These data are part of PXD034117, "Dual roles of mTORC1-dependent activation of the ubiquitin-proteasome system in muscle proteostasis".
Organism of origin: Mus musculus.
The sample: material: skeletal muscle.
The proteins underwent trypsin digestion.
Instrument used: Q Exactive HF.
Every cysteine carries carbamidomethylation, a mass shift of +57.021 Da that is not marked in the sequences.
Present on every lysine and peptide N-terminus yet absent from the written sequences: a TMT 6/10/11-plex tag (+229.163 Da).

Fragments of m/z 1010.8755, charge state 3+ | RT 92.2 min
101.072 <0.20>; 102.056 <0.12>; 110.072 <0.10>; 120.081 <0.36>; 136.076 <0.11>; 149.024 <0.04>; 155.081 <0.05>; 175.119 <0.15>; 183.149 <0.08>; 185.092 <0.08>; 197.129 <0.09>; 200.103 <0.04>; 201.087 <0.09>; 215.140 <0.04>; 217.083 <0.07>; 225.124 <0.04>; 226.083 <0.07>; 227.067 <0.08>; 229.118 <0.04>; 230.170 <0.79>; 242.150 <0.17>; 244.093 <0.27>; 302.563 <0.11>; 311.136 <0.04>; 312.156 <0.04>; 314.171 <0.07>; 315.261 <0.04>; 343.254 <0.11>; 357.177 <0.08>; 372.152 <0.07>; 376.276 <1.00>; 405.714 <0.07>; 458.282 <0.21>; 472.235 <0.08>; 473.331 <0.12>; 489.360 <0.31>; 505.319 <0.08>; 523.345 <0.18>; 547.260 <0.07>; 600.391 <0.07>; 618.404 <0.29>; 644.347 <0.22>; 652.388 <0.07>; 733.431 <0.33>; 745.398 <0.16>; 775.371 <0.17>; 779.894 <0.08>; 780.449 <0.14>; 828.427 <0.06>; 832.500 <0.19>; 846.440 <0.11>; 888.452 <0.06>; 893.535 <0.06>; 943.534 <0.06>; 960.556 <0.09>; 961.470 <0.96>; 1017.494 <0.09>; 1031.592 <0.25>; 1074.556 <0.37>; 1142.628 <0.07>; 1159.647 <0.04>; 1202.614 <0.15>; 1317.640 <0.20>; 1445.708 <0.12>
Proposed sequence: LDGETTDLQDQIAELQAQVDELK
Match confidence: 0.99
Modified residues: only the fixed ones; Monoisotopic mass: 3029.5810 Da; Share of listed intensity explained: 73%; Bond coverage: 18 of 22; Protein: Myosin-10 (Myh10, Q61879); Position in protein: 1060-1082; Protein's organism: Mus musculus; Order taken from the database: G3-E4, I12-L15
Peaks accounted for:
101.072  immonium Q
102.056  immonium E
200.103  int. QA
201.087  int. AE
217.083  int. TD
229.118  int. DL
230.170  whole tag
242.150  int. LQ
244.093  int. QD
314.171  int. IAE
315.261  a1
343.254  b1
357.177  int. DLQ
372.152  int. QDQ
376.276  y1
458.282  b2
489.360  y2
600.391  y3-H2O
618.404  y3
644.347  b4
733.431  y4
745.398  b5
828.427  b6-H2O
832.500  y5
846.440  b6
943.534  y6-NH3
960.556  y6
961.470  b7
1031.592  y7
1074.556  b8
1142.628  y8-NH3
1159.647  y8
1202.614  b9
1317.640  b10
1445.708  b11